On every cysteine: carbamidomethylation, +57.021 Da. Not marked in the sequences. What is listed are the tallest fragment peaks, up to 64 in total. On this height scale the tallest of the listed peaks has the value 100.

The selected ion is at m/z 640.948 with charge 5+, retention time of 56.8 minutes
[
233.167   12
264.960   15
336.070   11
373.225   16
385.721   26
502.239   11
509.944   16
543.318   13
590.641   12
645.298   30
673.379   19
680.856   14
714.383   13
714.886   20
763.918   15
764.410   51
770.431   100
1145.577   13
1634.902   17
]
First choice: GTKPFKPLEQLMGVFPAASGNFLPPSWRK
Confidence: 60%
Measured neutral mass: 3199.704 Da
Assignments:
  373.225 internal KPF
  385.721 y6(2+)
  509.944 y14(3+)
  673.379 y5
  714.383 b13(2+)
  714.886 b13(2+) M+1
  763.918 b14(2+)
  764.410 y14(2+)
  770.431 y6

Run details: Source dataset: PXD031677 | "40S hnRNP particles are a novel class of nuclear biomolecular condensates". Taxonomy: Homo sapiens. The study purifies native 40S hnRNP particles from human cells and defines their protein composition by label-free quantitative mass spectrometry. It also analyses the hnRNP C-3xFLAG interactome by immunoprecipitation with and without RNase A treatment. The proteins had been digested by trypsin.